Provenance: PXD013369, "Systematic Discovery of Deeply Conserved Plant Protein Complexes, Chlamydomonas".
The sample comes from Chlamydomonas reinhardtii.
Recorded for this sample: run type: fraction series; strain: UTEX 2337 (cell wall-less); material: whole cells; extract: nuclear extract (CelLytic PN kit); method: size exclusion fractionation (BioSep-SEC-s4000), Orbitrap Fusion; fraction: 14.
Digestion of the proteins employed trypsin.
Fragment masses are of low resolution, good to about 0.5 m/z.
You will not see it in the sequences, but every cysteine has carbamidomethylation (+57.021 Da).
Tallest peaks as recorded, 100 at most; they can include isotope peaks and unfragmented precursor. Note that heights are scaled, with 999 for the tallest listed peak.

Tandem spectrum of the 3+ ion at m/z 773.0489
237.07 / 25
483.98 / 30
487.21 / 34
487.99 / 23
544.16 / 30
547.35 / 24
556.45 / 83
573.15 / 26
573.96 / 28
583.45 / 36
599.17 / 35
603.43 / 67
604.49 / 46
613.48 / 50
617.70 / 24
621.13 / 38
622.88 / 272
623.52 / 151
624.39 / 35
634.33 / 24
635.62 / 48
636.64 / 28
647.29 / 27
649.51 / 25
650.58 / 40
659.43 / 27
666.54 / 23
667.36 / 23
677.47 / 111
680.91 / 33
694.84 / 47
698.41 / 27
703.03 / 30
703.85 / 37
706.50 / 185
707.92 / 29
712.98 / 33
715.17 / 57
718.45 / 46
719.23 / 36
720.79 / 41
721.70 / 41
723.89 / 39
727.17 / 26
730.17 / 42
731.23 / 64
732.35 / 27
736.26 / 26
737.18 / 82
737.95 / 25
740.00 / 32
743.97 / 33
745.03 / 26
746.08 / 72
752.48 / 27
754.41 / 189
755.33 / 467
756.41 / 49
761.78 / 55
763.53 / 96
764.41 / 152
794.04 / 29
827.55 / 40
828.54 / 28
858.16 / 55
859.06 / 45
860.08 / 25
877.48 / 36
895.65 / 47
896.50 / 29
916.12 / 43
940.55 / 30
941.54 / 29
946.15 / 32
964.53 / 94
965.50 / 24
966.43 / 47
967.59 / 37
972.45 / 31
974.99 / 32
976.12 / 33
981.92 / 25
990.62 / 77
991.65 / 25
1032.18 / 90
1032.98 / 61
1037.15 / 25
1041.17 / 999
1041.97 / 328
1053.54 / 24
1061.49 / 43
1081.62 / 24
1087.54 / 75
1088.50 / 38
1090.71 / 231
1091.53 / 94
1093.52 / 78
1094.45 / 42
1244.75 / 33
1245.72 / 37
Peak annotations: b2 (237.07), y4 (487.21), b10++ (556.45), b12++ (677.47), y12-H2O++ (754.41), y12++ (763.53), a8 (764.41), y7 (877.48), y8 (964.53), y8 isotope (965.50), y18-H2O++ (1032.18), y18++ (1041.17), y19++ (1090.71)
Proposed peptides:
1) HVTGRPGSW(diox)TIESFNELQAR - leaning